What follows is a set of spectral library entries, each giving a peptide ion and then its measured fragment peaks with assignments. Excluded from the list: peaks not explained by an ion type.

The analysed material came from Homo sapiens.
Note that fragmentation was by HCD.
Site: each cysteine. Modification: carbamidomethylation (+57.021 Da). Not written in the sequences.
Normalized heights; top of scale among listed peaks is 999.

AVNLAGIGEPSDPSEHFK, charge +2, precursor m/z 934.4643
> 120.081 55 (Imm-F)
> 129.103 54 (y1-H2O)
> 143.118 155 (a2)
> 147.113 65 (y1)
> 171.113 200 (b2)
> 200.139 174 (internal NL-CO)
> 214.120 82 (internal VN)
> 228.135 202 (internal NL)
> 242.150 62 (internal LAG)
> 285.135 81 (internal HF)
> 285.156 645 (b3)
> 299.172 123 (internal NLA)
> 356.193 110 (internal NLAG)
> 370.245 116 (a4)
> 398.241 188 (b4)
> 431.241 213 (y3)
> 441.282 47 (a5)
> 451.194 78 (internal PSEH)
> 469.276 78 (b5)
> 509.272 101 (b6-NH3)
> 522.242 67 (y9++)
> 526.299 139 (b6)
> 598.261 93 (internal PSEHF)
> 613.247 54 (internal PSDPSE)
> 726.358 72 (y6-H2O)
> 744.368 999 (y6)
> 859.393 52 (y7)
> 1025.467 48 (y9-H2O)
> 1043.481 507 (y9)
> 1229.545 418 (y11)
> 1342.623 89 (y12)
> 1399.646 302 (y13)
> 1470.693 191 (y14)
Match probability: 0.99

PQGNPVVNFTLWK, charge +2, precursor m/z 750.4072
> 120.081 38 (Imm-F)
> 129.103 31 (y1-H2O)
> 130.086 73 (y1-NH3)
> 147.113 98 (y1)
> 159.092 205 (Imm-W)
> 169.133 25 (internal PV-CO)
> 197.130 19 (internal PV)
> 198.125 117 (a2)
> 226.119 715 (b2)
> 283.141 167 (b3)
> 300.132 29 (internal QGN)
> 300.169 18 (internal LW)
> 316.167 23 (y2-NH3)
> 333.193 324 (y2)
> 369.190 113 (a4)
> 379.172 18 (b4-H2O)
> 380.158 219 (b4-NH3)
> 397.185 753 (b4)
> 410.243 23 (internal NPVV)
> 446.279 137 (y3)
> 477.211 26 (b5-NH3)
> 547.327 128 (y4)
> 552.319 24 (y9++)
> 565.316 22 (a6)
> 576.281 115 (b6-NH3)
> 593.306 87 (b6)
> 675.348 73 (b7-NH3)
> 692.375 105 (b7)
> 694.397 99 (y5)
> 741.888 22 (precursor-NH3++)
> 808.440 280 (y6)
> 907.506 241 (y7)
> 1006.575 74 (y8)
> 1103.629 999 (y9)
> 1167.624 65 (b11)
> 1217.672 66 (y10)
> 1218.677 70 (y10 iso1)
> 1274.694 582 (y11)
Match probability: 0.99

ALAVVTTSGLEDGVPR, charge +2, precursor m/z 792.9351
> 143.119 105 (internal AV-CO)
> 157.134 204 (a2)
> 171.113 95 (internal AV)
> 171.150 38 (internal VV-CO)
> 175.120 67 (y1)
> 185.129 491 (b2)
> 199.145 32 (internal VV)
> 201.124 32 (internal VT)
> 255.146 83 (y2-NH3)
> 256.167 834 (b3)
> 270.182 94 (internal AVV)
> 272.173 387 (y2)
> 284.197 83 (internal LAV)
> 327.240 277 (a4)
> 355.235 495 (b4)
> 383.269 43 (internal LAVV)
> 426.309 56 (a5)
> 428.263 447 (y4)
> 454.305 82 (b5)
> 543.289 125 (y5)
> 555.355 41 (b6)
> 638.385 28 (b7-H2O)
> 672.335 150 (y6)
> 725.422 13 (b8-H2O)
> 785.416 98 (y7)
> 842.440 426 (y8)
> 911.460 25 (y9-H2O)
> 929.472 434 (y9)
> 1012.509 34 (y10-H2O)
> 1030.521 419 (y10)
> 1113.558 53 (y11-H2O)
> 1131.569 999 (y11)
> 1212.629 46 (y12-H2O)
> 1230.638 661 (y12)
> 1329.703 89 (y13)
> 1400.735 53 (y14)
Match probability: 0.99

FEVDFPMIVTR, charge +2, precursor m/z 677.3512
> 120.082 659 (Imm-F)
> 175.121 89 (y1)
> 183.115 18 (internal VT-H2O)
> 201.108 29 (internal PM-CO)
> 201.126 28 (internal VT)
> 215.105 46 (internal VD)
> 229.102 47 (internal PM)
> 235.110 32 (internal DF-CO)
> 245.133 18 (internal FP)
> 249.126 671 (a2)
> 259.142 11 (y2-NH3)
> 263.104 33 (internal DF)
> 276.170 57 (y2)
> 277.121 828 (b2)
> 326.137 37 (internal EVD-H2O)
> 342.186 35 (internal PMI)
> 344.148 33 (internal EVD)
> 358.713 22 (y6++)
> 362.175 29 (internal VDF)
> 375.240 107 (y3)
> 376.193 64 (b3)
> 432.251 11 (y7++)
> 441.256 18 (internal PMIV)
> 463.223 20 (a4)
> 473.203 21 (b4-H2O)
> 488.325 75 (y4)
> 491.219 102 (b4)
> 619.367 77 (y5)
> 699.391 27 (y6-NH3)
> 716.420 999 (y6)
> 863.490 473 (y7)
> 978.518 510 (y8)
> 1077.588 478 (y9)
> 1206.626 50 (y10)
Match probability: 0.99